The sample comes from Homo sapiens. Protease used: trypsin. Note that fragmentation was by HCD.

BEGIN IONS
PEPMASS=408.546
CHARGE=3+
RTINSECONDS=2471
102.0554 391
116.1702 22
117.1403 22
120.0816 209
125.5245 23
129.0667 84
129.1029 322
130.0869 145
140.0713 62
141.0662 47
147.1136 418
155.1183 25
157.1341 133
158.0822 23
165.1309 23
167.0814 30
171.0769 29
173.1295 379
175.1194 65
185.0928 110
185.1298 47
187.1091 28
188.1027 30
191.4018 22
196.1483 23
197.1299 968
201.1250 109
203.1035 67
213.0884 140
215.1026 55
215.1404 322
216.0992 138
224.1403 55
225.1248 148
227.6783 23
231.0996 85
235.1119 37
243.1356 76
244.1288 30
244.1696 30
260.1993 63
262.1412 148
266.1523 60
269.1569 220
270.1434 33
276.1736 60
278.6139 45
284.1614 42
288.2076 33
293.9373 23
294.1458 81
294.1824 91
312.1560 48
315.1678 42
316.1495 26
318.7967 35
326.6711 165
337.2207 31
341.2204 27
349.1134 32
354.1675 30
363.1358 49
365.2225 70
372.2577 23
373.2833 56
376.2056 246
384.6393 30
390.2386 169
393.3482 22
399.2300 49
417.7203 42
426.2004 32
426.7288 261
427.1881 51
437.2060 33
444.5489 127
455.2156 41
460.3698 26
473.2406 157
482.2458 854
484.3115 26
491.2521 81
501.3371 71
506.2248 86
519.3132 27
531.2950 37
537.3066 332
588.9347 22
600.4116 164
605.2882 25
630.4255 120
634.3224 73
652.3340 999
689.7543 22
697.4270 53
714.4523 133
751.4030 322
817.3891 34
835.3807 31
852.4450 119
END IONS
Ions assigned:
  102.0554 a1
  120.0816 immonium F
  129.1029 y1-H2O
  130.0869 y1-NH3
  147.1136 y1
  173.1295 internal-TV-CO
  187.1091 y3-NH3^2
  201.1250 internal-TV
  203.1035 internal-ET-CO
  213.0884 internal-ET-H2O
  215.1026 internal-VD
  215.1404 a2
  225.1248 b2-H2O
  231.0996 internal-ET
  243.1356 b2
  244.1288 y2-H2O
  262.1412 y2
  269.1569 y4^2
  276.1736 internal-FK
  316.1495 internal-TVD
  326.6711 y5^2
  354.1675 b3-H2O
  376.2056 y6^2
  390.2386 y3
  417.7203 y7-H2O^2
  426.7288 y7^2
  455.2156 b4-H2O
  482.2458 y8-H2O^2
  491.2521 y8^2
  506.2248 internal-DFKD
  537.3066 y4
  634.3224 y5-H2O
  652.3340 y5
  751.4030 y6
  852.4450 y7
ID: ELETVDFKDK
Assignment confidence: near certain
PTMs: none
Bonds covered: 8 of 9
Protein match: Serpin B5 (SERPINB5, P36952)
Residues: 115-124
Species: Homo sapiens